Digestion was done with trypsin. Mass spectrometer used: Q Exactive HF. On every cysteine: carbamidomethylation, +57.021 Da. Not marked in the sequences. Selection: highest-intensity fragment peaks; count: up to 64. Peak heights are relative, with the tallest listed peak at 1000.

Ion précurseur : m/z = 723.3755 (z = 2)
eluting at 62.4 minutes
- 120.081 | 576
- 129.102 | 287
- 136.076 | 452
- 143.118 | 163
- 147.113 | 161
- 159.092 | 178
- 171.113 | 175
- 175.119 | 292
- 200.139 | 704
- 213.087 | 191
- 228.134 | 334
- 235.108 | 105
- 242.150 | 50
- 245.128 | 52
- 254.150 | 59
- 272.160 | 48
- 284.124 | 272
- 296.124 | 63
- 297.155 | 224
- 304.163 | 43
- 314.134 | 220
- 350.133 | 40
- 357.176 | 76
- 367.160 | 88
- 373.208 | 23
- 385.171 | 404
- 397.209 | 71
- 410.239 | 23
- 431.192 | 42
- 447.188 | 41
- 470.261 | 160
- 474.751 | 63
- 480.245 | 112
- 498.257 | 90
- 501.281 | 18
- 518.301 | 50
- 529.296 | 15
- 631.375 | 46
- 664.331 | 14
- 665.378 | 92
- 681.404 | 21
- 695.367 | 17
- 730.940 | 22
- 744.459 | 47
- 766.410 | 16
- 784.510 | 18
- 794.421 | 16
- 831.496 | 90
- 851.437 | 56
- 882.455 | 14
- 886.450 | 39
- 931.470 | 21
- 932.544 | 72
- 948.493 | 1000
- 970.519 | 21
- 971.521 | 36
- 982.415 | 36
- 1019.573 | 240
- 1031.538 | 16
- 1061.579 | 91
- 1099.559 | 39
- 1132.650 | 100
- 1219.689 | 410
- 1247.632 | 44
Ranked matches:
* TPDALPGEFPFVR - 99%
Molecular formula: C68H100N16O19
Calculated monoisotopic mass: 1444.7351 Da
Precursor error: +1.0 ppm
Share of listed intensity explained: 50%
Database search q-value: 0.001
Precursor neutral mass: 1444.736 Da
Annotation:
- 120.081 | 576 [F immonium]
- 129.102 | 287 [unknown]
- 136.076 | 452 [unknown]
- 143.118 | 163 [unknown]
- 147.113 | 161 [unknown]
- 159.092 | 178 [unknown]
- 171.113 | 175 [a2+]
- 175.119 | 292 [y1+]
- 200.139 | 704 [unknown]
- 213.087 | 191 [internal PD]
- 228.134 | 334 [unknown]
- 235.108 | 105 [unknown]
- 242.150 | 50 [unknown]
- 245.128 | 52 [internal FP]
- 254.150 | 59 [unknown]
- 272.160 | 48 [unknown]
- 284.124 | 272 [internal PDA]
- 296.124 | 63 [b3-H2O+]
- 297.155 | 224 [unknown]
- 304.163 | 43 [unknown]
- 314.134 | 220 [b3+]
- 350.133 | 40 [unknown]
- 357.176 | 76 [a4+]
- 367.160 | 88 [b4-H2O+]
- 373.208 | 23 [unknown]
- 385.171 | 404 [b4+]
- 397.209 | 71 [internal PDAL]
- 410.239 | 23 [unknown]
- 431.192 | 42 [internal PGEF]
- 447.188 | 41 [unknown]
- 470.261 | 160 [a5+]
- 474.751 | 63 [y8++]
- 480.245 | 112 [b5-H2O+]
- 498.257 | 90 [b5+]
- 501.281 | 18 [y4-NH3+]
- 518.301 | 50 [unknown]
- 529.296 | 15 [unknown]
- 631.375 | 46 [unknown]
- 664.331 | 14 [y12-NH3++]
- 665.378 | 92 [y5+]
- 681.404 | 21 [unknown]
- 695.367 | 17 [unknown]
- 730.940 | 22 [unknown]
- 744.459 | 47 [unknown]
- 766.410 | 16 [unknown]
- 784.510 | 18 [unknown]
- 794.421 | 16 [y6+]
- 831.496 | 90 [unknown]
- 851.437 | 56 [y7+]
- 882.455 | 14 [unknown]
- 886.450 | 39 [unknown]
- 931.470 | 21 [y8-NH3+]
- 932.544 | 72 [unknown]
- 948.493 | 1000 [y8+]
- 970.519 | 21 [unknown]
- 971.521 | 36 [unknown]
- 982.415 | 36 [unknown]
- 1019.573 | 240 [unknown]
- 1031.538 | 16 [unknown]
- 1061.579 | 91 [y9+]
- 1099.559 | 39 [unknown]
- 1132.650 | 100 [unknown]
- 1219.689 | 410 [unknown]
- 1247.632 | 44 [y11+]